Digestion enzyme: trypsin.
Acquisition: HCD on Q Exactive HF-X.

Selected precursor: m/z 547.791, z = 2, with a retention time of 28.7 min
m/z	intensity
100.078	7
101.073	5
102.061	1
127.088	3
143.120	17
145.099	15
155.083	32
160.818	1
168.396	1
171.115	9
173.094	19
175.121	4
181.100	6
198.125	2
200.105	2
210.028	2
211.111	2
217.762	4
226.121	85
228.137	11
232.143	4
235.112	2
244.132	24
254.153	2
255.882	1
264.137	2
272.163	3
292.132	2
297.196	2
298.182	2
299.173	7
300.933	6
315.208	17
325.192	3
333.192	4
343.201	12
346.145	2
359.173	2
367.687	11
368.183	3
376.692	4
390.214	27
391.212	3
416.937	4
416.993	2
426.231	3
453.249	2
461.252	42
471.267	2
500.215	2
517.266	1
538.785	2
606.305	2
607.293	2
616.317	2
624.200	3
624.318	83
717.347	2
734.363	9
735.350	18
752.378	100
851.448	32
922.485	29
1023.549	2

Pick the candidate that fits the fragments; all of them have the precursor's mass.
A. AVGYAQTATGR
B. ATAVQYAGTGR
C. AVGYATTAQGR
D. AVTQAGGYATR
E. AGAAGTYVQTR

B, that is, ATAVQYAGTGR.

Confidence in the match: 0.99
Assignments: Imm-Q (101.07); internal AV-CO (143.12); a2 (145.10); b2-H2O (155.08); internal AV (171.12); b2 (173.09); y1 (175.12); b3-H2O (226.12); internal VQ (228.14); y2 (232.14); internal YA (235.11); b3 (244.13); internal TAV-H2O (254.15); internal QY-CO (264.14); internal TAV (272.16); internal QY (292.13); internal AVQ (299.17); a4 (315.21); b4-H2O (325.19); y3 (333.19); b4 (343.20); y7-H2O 2+ (367.69); y7-NH3 2+ (368.18); y7 2+ (376.69); y4 (390.21); y8 2+ (426.23); b5-H2O (453.25); y5 (461.25); b5 (471.27); precursor-H2O 2+ (538.79); y6-H2O (606.31); y6-NH3 (607.29); b6-H2O (616.32); y6 (624.32); y7-H2O (734.36); y7-NH3 (735.35); y7 (752.38); y8 (851.45); y9 (922.49)